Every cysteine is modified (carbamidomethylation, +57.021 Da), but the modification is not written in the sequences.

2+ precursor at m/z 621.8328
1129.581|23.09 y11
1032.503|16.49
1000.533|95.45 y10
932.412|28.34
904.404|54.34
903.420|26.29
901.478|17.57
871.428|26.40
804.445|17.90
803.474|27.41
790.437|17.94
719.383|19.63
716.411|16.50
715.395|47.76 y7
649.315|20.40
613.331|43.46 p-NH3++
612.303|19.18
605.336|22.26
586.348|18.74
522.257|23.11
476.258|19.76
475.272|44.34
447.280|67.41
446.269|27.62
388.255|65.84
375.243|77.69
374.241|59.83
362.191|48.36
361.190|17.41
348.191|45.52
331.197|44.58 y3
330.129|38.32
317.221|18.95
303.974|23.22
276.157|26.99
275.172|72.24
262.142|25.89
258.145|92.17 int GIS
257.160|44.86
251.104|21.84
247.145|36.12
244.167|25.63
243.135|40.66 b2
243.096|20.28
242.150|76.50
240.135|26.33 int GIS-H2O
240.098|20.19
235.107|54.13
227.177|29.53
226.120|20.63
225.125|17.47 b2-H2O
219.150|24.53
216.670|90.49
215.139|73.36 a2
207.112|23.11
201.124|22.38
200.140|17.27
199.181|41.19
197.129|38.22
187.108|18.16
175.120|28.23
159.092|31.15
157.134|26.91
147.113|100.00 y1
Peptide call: IEDGISSPLPSK
Match confidence: fairly confident, 90%
Competing matches: -
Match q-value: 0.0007 | Observed mass: 1241.651 Da

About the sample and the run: The sample comes from Bos taurus. The sample: material: testes parenchyma. Cleavage enzyme: trypsin. Mass spectrometer Q Exactive, fragmentation HCD.